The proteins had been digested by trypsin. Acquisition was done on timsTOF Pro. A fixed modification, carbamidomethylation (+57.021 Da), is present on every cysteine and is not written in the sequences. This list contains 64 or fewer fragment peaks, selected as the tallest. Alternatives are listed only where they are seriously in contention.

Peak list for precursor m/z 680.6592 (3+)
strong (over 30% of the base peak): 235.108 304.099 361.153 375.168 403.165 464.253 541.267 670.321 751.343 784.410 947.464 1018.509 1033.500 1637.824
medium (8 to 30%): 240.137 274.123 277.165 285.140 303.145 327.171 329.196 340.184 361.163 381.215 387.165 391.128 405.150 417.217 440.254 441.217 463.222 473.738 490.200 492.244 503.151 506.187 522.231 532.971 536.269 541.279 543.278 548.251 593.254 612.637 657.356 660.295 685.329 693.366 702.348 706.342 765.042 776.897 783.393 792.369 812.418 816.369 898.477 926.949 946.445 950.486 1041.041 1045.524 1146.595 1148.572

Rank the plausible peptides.
GMDVSFSGILSYIEDAAHK [firm, 99%]

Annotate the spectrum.
b3 (304.099), y5 (541.267), y15 (1637.824), a4 (375.168), y9 (1033.500), y6 (670.321), b4 (403.165), y10 (1146.595), y8 (946.445), y7 (783.393), y13(2+) (702.348), y8(2+) (473.738), y13-H2O(2+) (693.366), b5 (490.200)

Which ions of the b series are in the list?
b3, b4 and b5.